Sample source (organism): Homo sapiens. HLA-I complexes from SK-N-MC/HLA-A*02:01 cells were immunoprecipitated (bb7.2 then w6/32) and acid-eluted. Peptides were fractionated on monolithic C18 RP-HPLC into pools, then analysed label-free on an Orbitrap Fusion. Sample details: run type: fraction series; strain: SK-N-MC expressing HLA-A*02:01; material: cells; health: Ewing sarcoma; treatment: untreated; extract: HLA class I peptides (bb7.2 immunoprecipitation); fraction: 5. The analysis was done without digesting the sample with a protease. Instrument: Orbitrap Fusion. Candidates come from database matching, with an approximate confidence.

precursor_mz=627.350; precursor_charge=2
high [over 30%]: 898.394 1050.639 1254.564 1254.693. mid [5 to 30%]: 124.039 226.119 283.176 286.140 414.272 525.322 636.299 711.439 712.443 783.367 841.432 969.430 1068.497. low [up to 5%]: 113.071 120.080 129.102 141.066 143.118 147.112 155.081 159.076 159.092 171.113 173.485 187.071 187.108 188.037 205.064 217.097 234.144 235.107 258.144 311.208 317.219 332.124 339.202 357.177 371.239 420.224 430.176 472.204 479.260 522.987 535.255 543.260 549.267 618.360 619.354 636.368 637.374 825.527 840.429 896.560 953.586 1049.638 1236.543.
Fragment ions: 317.219 (y3 +GKI); 414.272 (y4 +P); 711.439 (y7 +PSL); 1049.638 (y11); 525.322 (y11^2); 205.064 (b2 +GM(ox)); 430.176 (b5 +PGA); 543.260 (b6 +L); 840.429 (b9 +PSL); 141.066 (b2-64); 479.260 (b6-64)
Putative peptide: GM(ox)PGALPSLPGKI [0.90]
Calculated monoisotopic mass: 1252.6849 Da | Bonds covered: 5 of 12 | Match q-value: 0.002 | Taxon: Homo sapiens | Neutral mass: 1252.685 Da | Residues the ladder does not order: G1-M2, P3-A5, P7-L9, G11-I13